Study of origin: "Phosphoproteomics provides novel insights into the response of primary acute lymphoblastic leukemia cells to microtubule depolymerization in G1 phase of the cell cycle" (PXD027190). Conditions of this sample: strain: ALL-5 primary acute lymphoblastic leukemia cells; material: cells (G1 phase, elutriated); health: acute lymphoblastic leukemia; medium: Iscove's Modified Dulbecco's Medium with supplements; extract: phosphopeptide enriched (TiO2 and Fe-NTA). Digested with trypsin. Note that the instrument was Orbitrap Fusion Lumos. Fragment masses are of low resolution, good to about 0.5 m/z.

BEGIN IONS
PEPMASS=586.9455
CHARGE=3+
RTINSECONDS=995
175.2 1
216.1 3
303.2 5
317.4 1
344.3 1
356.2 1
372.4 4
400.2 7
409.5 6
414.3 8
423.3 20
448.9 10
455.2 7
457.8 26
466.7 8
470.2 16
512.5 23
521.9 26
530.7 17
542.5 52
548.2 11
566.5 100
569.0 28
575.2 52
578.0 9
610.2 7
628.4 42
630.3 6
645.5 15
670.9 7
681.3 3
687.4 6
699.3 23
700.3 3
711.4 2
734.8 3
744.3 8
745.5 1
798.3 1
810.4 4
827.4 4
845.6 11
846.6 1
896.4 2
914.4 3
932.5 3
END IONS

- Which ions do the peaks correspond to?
  566.5 is b10^2; 628.4 is y5; 521.9 is b9-H2O^2; 457.8 is y8^2 or b8-H2O^2; 699.3 is y6; 423.3 is b7^2; 530.7 is b9^2; 470.2 is y3; 645.5 is b12^2; 845.6 is b7; 448.9 is y8-H2O^2; 466.7 is b8^2; 610.2 is y5-H2O; 687.4 is b5; 303.2 is y2; 810.4 is y7-NH3; 372.4 is y3-H3PO4; 827.4 is y7; 932.5 is b8; 914.4 is y8; 700.3 is y6+i; 846.6 is b7+i

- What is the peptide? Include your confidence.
  [TMT6plex]-ATDLGGTSQAGTS[Phospho]QR
Reliability: 95%

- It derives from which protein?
  Zinc finger CCCH-type antiviral protein 1 (ZC3HAV1, Q7Z2W4), residues 315 to 329.